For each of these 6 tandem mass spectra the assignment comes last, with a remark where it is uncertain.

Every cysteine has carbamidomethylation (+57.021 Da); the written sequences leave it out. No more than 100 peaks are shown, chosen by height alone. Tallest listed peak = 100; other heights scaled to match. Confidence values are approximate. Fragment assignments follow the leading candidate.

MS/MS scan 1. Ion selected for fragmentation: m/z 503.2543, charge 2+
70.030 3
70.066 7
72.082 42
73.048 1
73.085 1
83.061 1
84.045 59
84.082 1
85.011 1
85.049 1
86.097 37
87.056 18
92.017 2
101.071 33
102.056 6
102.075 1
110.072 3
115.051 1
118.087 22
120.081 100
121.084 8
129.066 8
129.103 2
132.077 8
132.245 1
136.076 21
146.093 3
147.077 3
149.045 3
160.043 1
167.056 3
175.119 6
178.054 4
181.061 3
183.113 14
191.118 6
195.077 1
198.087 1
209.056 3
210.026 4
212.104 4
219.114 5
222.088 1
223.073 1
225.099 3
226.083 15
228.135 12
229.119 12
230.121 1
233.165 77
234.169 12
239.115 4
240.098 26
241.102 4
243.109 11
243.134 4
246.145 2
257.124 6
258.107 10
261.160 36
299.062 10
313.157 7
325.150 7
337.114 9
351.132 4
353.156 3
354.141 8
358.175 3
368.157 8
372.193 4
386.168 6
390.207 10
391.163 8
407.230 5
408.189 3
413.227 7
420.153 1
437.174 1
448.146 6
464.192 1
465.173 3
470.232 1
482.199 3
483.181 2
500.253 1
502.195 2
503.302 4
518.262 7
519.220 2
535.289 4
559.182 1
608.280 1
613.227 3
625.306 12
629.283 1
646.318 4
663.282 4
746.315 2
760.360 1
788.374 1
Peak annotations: 72.082 imm(V), 73.085 imm(V) iso1, 84.045 imm(E-H2O), 85.049 imm(E-H2O) iso1, 86.097 imm(L/I), 87.056 imm(N), 101.071 imm(Q), 102.056 imm(E), 102.075 imm(Q) iso1, 118.087 y1, 120.081 imm(F), 121.084 imm(F) iso1, 228.135 y2-H2O, 229.119 y2-NH3, 230.121 y2-NH3 iso1, 233.165 a2, 234.169 a2 iso1, 240.098 internal EQ-H2O, 241.102 internal EQ-H2O iso1, 243.109 internal QN, 243.134 internal LE, 246.145 y2, 257.124 internal QQ, 258.107 internal EQ, 261.160 b2, 368.157 internal EQQ-H2O, 372.193 b3-H2O, 386.168 internal EQQ, 390.207 b3, 500.253 b4-H2O, 518.262 b4, 646.318 b5, 760.360 b6
Candidates:
  FLEQQNQV | 85%
  other | 15%
Monoisotopic mass: 1004.4927 Da
Precursor mass error: +1.3 ppm
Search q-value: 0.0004
Neutral mass: 1004.494 Da

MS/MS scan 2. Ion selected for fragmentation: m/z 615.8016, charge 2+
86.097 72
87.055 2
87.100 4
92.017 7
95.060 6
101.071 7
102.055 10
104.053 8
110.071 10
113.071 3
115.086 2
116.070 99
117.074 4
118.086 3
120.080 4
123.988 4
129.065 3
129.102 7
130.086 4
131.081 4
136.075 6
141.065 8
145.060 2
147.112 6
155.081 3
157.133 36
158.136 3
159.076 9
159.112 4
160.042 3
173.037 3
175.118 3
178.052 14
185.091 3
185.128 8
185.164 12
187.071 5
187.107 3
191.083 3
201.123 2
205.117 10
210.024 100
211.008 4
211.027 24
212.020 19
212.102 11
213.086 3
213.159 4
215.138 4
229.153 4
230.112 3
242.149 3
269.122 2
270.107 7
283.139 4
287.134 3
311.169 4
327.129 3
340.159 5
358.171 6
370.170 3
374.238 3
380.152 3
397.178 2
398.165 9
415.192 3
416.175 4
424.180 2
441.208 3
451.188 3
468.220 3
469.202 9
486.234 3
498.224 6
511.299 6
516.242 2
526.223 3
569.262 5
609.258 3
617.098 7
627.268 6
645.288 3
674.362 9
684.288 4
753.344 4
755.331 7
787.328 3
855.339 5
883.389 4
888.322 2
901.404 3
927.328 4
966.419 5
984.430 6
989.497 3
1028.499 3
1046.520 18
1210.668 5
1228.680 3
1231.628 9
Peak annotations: 86.097 imm(L/I), 87.100 imm(L/I) iso1, 101.071 imm(Q), 102.055 imm(E), 116.070 y1, 117.074 y1 iso1, 131.081 a2, 141.065 b2-H2O, 159.076 b2, 212.102 internal AGT-H2O, 229.153 y2, 230.112 internal AGT, 270.107 b3-H2O, 287.134 internal AGTG, 327.129 b4-H2O, 358.171 internal TGAQ, 398.165 b5-H2O, 416.175 b5, 469.202 b6-H2O, 526.223 b7-H2O, 627.268 b8-H2O, 645.288 b8, 684.288 b9-H2O, 755.331 b10-H2O, 883.389 b11-H2O, 901.404 b11, 984.430 b12-H2O
Candidates:
  GTEGAAGTGAQTLP | 99%
Monoisotopic mass: 1229.5888 Da
Precursor mass error: -0.1 ppm
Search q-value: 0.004
Neutral mass: 1229.589 Da

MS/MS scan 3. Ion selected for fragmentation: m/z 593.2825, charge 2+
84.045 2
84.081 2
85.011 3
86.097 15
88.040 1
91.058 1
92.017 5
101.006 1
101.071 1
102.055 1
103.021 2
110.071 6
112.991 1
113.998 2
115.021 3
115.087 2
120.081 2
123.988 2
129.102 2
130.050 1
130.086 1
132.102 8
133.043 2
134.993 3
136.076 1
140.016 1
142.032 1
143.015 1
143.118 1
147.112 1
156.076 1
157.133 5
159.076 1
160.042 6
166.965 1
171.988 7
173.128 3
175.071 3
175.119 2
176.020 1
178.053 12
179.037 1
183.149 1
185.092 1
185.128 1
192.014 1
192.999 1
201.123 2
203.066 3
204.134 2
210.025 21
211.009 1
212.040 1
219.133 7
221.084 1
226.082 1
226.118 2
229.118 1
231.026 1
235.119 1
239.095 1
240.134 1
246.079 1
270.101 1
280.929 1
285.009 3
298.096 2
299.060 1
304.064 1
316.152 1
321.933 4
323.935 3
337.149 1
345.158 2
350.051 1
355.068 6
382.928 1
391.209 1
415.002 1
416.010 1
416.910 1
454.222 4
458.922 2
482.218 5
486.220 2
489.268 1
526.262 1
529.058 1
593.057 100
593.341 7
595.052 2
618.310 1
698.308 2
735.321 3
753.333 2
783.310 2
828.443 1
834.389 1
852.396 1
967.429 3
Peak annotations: 86.097 imm(L/I), 88.040 imm(D), 110.071 imm(H), 132.102 y1, 133.043 imm(C(cam)), 157.133 a2, 185.128 b2, 201.123 y2-H2O, 219.133 y2, 316.152 y3-H2O, 345.158 b3, 454.222 a4, 482.218 b4, 486.220 internal PSSVD, 735.321 b7-H2O, 753.333 b7, 834.389 b8-H2O, 852.396 b8, 967.429 b9
Candidates:
  ALCHPSSVDSL | 99%
Monoisotopic mass: 1184.5496 Da
Precursor mass error: +0.7 ppm
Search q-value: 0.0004
Neutral mass: 1184.550 Da

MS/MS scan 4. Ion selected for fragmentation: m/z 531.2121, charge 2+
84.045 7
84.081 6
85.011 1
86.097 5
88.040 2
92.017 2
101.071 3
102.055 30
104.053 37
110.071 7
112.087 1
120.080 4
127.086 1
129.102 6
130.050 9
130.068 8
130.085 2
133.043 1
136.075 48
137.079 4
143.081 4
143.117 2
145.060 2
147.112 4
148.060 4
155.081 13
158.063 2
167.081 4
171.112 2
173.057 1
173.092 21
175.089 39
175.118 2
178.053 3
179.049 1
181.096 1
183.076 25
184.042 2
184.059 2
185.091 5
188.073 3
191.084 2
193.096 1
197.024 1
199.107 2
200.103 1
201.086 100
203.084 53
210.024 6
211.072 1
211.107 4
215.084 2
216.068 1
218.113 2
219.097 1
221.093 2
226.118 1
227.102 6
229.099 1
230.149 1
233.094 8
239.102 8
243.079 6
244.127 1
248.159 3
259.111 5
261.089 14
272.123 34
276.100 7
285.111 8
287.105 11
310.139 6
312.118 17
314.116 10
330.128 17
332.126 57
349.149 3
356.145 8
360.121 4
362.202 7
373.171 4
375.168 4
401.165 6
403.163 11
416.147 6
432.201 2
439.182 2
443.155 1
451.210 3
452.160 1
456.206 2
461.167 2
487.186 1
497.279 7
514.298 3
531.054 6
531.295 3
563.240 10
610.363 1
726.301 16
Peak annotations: 88.040 a1, 104.053 imm(M), 112.087 imm(R-NH3), 133.043 imm(C(cam)), 136.075 imm(Y), 137.079 imm(Y) iso1, 145.060 a2, 173.057 b2, 179.049 y1, 276.100 y2, 432.201 y3, 563.240 y4, 726.301 y5
Candidates:
  DGYYMRPC | 75%
  other | 25%
Neutral mass: 1060.410 Da

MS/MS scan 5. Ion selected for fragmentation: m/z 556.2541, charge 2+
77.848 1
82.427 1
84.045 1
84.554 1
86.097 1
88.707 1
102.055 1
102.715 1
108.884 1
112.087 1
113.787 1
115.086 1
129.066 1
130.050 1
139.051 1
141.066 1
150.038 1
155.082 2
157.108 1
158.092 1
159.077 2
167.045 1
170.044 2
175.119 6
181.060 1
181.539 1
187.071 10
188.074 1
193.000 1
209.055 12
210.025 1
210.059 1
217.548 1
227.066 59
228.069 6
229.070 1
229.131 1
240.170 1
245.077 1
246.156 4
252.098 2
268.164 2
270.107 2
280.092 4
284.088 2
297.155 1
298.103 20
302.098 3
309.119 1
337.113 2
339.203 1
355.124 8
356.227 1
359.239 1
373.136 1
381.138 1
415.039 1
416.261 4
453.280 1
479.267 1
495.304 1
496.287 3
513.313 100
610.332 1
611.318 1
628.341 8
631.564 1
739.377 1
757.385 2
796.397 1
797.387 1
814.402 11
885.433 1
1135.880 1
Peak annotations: 84.045 imm(E-H2O), 86.097 imm(L/I), 102.055 a1, 112.087 imm(R-NH3), 129.066 internal AG, 155.082 internal PG, 157.108 y1-H2O, 158.092 y1-NH3, 159.077 internal GE-CO, 175.119 y1, 187.071 internal GE, 188.074 internal GE iso1, 209.055 b2-H2O, 210.059 b2-H2O iso1, 227.066 b2, 228.069 b2 iso1, 229.070 b2 iso2, 229.131 y2-NH3, 245.077 internal ED, 246.156 y2, 268.164 internal PGL, 270.107 a3, 280.092 b3-H2O, 284.088 internal GED-H2O, 298.103 b3, 302.098 internal GED, 337.113 b4-H2O, 339.203 internal PGLA, 355.124 b4, 359.239 y3, 373.136 internal AGED, 416.261 y4, 496.287 y5-NH3, 513.313 y5, 610.332 y6-H2O, 611.318 y6-NH3, 628.341 y6, 739.377 y7-H2O, 757.385 y7, 796.397 y8-H2O, 814.402 y8, 885.433 y9
Candidates:
  EN[Ammonia-loss]AGEDPGLAR | 75%
  other | 25%
Neutral mass: 1110.494 Da

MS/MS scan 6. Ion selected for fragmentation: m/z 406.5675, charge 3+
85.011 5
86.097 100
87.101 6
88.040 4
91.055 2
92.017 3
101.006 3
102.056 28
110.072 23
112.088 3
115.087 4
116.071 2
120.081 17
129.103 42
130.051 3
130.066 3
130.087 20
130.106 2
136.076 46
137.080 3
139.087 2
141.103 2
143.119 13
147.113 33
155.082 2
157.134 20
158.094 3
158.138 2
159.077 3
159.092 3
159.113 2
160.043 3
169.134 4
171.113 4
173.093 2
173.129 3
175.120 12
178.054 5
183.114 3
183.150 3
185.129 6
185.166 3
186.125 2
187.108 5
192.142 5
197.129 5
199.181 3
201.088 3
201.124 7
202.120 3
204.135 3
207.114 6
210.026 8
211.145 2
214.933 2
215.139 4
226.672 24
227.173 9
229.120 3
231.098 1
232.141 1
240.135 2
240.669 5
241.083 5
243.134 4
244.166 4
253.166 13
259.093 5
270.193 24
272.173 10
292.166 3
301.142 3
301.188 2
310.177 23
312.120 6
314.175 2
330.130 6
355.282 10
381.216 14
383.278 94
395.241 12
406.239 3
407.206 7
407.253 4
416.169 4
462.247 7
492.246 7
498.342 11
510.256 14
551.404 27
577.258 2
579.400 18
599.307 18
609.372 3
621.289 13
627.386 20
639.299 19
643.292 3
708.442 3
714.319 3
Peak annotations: 86.097 imm(L/I), 87.101 imm(L/I) iso1, 102.056 imm(E), 112.088 imm(R-NH3), 129.103 y1-H2O, 130.087 y1-NH3, 136.076 imm(Y), 137.080 imm(Y) iso1, 147.113 y1, 169.134 internal PV-CO, 173.093 internal EA-CO, 183.150 internal LP-CO, 192.142 b3++, 197.129 internal PV, 201.088 internal EA, 201.124 internal VE-CO, 211.145 internal LP, 229.120 internal VE, 231.098 internal EE-CO, 240.669 b4++, 241.083 internal EE-H2O, 253.166 b2-NH3, 259.093 internal EE, 270.193 b2, 292.166 y2-H2O, 310.177 y2, 312.120 internal EEA-H2O, 330.130 internal EEA, 355.282 a3, 381.216 y3, 383.278 b3, 492.246 y4-H2O, 510.256 y4, 551.404 a5, 579.400 b5, 621.289 y5-H2O, 639.299 y5, 708.442 b6
Candidates:
  LRLPVEEAYK | 99%
Monoisotopic mass: 1216.6816 Da
Precursor mass error: -0.7 ppm
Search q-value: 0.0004
Neutral mass: 1216.681 Da

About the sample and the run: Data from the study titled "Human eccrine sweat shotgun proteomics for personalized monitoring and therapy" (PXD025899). Sample: Homo sapiens. Proteolytic enzyme: trypsin. Acquisition instrument: Q Exactive Plus. Peaks come from MaxQuant's processed lists, in which most multiply charged fragments are given as 1+.